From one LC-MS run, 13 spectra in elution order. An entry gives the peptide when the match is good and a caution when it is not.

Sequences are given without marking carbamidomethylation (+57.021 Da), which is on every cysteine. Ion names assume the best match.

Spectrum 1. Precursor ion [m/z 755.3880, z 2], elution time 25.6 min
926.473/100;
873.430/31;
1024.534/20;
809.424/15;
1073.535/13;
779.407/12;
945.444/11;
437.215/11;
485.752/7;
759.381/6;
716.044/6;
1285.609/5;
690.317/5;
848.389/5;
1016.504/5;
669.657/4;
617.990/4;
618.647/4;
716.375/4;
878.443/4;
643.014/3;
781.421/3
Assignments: nothing assigned
Sequences that fit: no confident match
Precursor neutral mass: 1508.761 Da
Some peaks fit a peptide that may have been co-isolated: SSLRPAM(ox)NPPVPIAERPDKPSAGAGQDSR/4 at m/z 755.14, with y7 at 690.317 | b7 at 759.381 | y9 at 848.389 | b8 at 873.430 | y10 at 945.444 | y11 at 1073.535 | y13 at 1285.609

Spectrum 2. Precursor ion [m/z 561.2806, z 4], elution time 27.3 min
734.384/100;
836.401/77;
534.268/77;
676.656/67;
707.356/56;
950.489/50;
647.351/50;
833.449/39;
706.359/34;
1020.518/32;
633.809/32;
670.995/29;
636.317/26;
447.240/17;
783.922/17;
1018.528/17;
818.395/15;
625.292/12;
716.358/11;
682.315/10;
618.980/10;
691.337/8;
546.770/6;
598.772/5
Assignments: y4 at 447.240 | y5 +S at 534.268 | y6 +I at 647.351 | y7 +S at 734.384 | y8 +V at 833.449 | y10 +GQ at 1018.528 | y19³⁺ at 676.656 | y7-H2O at 716.358
Sequences that fit:
1. TLSSDSDKDKFGQVSISNASR - very likely
PTMs: none | Theoretical neutral mass: 2241.0873 Da | Precursor neutral mass: 2241.093 Da

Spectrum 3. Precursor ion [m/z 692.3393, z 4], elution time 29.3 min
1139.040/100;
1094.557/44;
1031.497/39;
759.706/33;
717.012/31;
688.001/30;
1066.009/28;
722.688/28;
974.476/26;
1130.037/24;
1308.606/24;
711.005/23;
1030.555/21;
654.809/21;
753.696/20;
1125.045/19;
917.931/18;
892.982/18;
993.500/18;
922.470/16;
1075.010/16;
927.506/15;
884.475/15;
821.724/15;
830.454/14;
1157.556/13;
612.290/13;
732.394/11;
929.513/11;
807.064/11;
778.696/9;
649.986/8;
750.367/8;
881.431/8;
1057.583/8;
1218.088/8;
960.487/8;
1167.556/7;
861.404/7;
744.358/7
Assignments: nothing assigned
Sequences that fit: unidentified
Precursor neutral mass: 2765.328 Da

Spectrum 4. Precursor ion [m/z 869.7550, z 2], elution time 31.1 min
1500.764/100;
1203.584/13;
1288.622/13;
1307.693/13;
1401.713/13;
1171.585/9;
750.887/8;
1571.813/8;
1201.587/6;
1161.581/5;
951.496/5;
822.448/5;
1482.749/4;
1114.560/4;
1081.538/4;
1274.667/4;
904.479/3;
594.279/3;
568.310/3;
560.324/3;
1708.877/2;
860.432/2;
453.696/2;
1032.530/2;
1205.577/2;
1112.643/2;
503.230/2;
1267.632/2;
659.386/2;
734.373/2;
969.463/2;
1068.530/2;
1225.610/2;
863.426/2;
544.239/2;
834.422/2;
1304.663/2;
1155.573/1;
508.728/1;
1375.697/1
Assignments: nothing assigned
Sequences that fit: unknown
Precursor neutral mass: 1737.495 Da
Some peaks fit a peptide that may have been co-isolated: HVPEIEQGLSDVAQSK/2 at m/z 868.95, with y7 at 734.373 | y9 at 904.479 | y10 at 1032.530 | y11 at 1161.581 | b11 at 1205.577 | y14 at 1500.764

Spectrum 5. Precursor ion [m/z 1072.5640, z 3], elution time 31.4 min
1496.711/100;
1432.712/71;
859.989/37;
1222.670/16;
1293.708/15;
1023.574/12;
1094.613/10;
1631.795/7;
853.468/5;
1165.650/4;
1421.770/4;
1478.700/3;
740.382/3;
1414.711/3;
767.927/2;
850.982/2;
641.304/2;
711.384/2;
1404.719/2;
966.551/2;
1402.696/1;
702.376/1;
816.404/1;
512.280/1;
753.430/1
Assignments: nothing assigned
Sequences that fit: unknown
Precursor neutral mass: 3214.670 Da

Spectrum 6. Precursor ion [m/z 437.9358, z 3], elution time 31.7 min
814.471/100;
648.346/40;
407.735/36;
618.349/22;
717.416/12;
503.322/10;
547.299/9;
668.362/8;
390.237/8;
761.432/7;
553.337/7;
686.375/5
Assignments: y3 +KDK at 390.237 | y4 +L at 503.322 | y5 +D at 618.349 | y6 +V at 717.416 | y7 +P at 814.471 | y7²⁺ at 407.735 | PVDLK internal at 553.337 | PVDLKD internal at 668.362
Sequences that fit:
1. ILASIPVDLKDK - very likely
PTMs: none | Theoretical neutral mass: 1310.7810 Da | Precursor neutral mass: 1310.786 Da

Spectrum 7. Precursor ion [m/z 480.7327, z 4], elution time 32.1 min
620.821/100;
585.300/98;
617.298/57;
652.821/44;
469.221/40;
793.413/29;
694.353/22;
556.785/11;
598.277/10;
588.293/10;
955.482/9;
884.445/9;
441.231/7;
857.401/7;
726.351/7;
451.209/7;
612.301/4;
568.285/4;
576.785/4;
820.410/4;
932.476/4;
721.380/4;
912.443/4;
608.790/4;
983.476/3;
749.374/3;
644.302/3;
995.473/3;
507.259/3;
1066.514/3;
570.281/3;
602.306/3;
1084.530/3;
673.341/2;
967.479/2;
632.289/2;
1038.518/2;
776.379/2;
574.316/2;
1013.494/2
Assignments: y4 at 632.289 | y6 +PQ at 857.401 | y7 +R at 1013.494 | y7²⁺ at 507.259 | y9²⁺ +GY at 617.298 | y10²⁺ +A at 652.821 | y11²⁺ +F at 726.351 | b4 at 469.221 | y9-CH4SO²⁺ at 585.300 | y9-NH3²⁺ at 608.790 | y10-CH4SO²⁺ at 620.821 | y10-NH3²⁺ at 644.302 | y11-CH4SO²⁺ at 694.353 | b4-H2O at 451.209 | b5-H2O at 598.277
Sequences that fit:
1. HSPFFAGYRPQFYM(ox)R - very likely
PTMs: oxidation on M14 | Theoretical neutral mass: 1918.8937 Da | Precursor neutral mass: 1918.902 Da

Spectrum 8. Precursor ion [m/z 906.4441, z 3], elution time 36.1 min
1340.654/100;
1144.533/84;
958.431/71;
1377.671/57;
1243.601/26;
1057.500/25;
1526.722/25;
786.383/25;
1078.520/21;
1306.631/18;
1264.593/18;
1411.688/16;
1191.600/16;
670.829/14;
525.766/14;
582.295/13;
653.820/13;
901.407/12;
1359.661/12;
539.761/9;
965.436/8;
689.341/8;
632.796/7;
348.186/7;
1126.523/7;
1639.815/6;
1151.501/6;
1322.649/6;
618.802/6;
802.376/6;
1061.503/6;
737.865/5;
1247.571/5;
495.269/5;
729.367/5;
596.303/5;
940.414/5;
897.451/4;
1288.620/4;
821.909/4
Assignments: nothing assigned
Sequences that fit: none found
Precursor neutral mass: 2716.310 Da

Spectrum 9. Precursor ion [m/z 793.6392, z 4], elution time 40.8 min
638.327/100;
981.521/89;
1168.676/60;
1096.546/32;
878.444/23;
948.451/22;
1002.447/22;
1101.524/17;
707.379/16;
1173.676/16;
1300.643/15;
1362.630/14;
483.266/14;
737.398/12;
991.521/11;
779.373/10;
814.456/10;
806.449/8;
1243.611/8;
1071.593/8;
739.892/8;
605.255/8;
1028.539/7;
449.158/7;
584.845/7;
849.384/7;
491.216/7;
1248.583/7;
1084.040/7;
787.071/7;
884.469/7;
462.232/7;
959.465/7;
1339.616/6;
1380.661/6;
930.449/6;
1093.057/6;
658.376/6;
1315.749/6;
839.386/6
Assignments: nothing assigned
Sequences that fit: no confident match
Precursor neutral mass: 3170.528 Da

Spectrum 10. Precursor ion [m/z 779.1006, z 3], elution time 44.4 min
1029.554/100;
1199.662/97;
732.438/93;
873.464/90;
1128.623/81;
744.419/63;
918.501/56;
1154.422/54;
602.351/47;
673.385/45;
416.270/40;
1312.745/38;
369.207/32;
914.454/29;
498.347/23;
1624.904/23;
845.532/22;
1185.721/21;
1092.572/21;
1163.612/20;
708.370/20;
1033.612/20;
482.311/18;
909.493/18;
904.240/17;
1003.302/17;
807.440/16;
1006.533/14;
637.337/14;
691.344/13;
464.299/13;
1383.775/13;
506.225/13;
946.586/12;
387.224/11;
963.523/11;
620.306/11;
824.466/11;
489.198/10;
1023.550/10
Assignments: nothing assigned
Sequences that fit: unknown
Precursor neutral mass: 2334.280 Da

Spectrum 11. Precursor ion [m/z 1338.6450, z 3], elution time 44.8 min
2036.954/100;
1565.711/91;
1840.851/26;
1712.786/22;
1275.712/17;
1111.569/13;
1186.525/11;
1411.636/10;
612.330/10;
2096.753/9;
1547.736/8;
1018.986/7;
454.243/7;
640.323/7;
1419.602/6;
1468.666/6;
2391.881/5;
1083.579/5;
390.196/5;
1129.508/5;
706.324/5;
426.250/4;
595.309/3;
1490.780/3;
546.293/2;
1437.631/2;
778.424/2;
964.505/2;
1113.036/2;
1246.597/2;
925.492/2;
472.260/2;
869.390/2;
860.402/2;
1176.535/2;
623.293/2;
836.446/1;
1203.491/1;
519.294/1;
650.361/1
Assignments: nothing assigned
Sequences that fit: none found
Precursor neutral mass: 4012.913 Da
Some peaks fit a peptide that may have been co-isolated: WPLGWPVGAFPGPQGPYYCGVGADK/2 at m/z 1338.64, with y4 at 390.196 | b4 at 454.243 | b5 at 640.323 | y7 at 706.324 | b7 at 836.446 | b9 at 964.505 | b10 at 1111.569 | y11 at 1186.525 | y13 at 1411.636 | y15 at 1565.711 | y20 at 2036.954

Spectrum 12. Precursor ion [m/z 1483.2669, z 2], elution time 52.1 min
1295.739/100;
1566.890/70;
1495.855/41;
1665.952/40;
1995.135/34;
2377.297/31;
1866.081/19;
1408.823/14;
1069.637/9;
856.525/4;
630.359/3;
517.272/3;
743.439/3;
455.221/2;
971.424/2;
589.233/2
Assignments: y4 at 517.272 | y5 +L at 630.359 | y6 +L at 743.439 | y7 +L at 856.525 | y10 +GGV at 1069.637 | y12 +PE at 1295.739 | y13 +L at 1408.823 | y14 +S at 1495.855 | y15 +A at 1566.890 | y16 +V at 1665.952
Sequences that fit:
1. ADDCIGPEVETLVASLPEGGVLLLENVR - very likely
PTMs: only the fixed ones | Theoretical neutral mass: 2964.5114 Da | Precursor neutral mass: 2964.519 Da

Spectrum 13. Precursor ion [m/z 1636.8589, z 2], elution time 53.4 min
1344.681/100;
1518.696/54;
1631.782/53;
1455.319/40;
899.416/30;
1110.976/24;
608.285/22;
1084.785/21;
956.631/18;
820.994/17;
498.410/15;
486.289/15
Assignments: y6 at 608.285 | y8 +YQ at 899.416 | y13 at 1518.696 | y14 +L at 1631.782 | y25²⁺ at 1344.681
Sequences that fit:
1. TLLVSAPGLGQYISGAILFEETLYQSTTDGK - toss-up
Precursor neutral mass: 3271.703 Da

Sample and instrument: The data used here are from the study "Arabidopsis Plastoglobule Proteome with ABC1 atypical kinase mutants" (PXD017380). In terms of species, the sample is from Arabidopsis thaliana. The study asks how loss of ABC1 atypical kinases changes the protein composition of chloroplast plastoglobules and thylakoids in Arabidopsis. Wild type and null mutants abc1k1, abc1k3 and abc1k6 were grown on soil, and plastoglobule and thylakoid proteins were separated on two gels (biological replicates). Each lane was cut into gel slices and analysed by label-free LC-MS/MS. Recorded for this sample: strain: Col-0; time: 2.5 weeks growth; medium: soil, 16 hour photoperiod. The digesting enzyme was trypsin. For these measurements the instrument was Q Exactive.